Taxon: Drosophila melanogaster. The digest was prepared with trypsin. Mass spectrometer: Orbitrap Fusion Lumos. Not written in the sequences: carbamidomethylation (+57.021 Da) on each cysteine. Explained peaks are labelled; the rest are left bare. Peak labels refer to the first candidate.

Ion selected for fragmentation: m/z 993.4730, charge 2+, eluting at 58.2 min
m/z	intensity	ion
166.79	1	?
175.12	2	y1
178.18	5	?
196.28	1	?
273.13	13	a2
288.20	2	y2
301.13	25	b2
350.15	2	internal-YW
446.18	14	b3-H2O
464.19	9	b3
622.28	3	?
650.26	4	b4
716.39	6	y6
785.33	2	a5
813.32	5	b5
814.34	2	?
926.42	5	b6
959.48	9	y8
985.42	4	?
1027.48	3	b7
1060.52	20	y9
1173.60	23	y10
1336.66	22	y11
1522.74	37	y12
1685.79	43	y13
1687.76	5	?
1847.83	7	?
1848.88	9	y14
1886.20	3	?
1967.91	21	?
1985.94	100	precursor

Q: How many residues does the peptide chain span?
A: 15 residues long.

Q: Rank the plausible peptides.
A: HYYWYLTNEGIEELR (near certain)

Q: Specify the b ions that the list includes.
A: b2, b3, b4, b5, b6 and b7.

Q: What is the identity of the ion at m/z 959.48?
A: m/z 959.48 is labelled y8, which refers to the last 8 residues (NEGIEELR), charge 1+.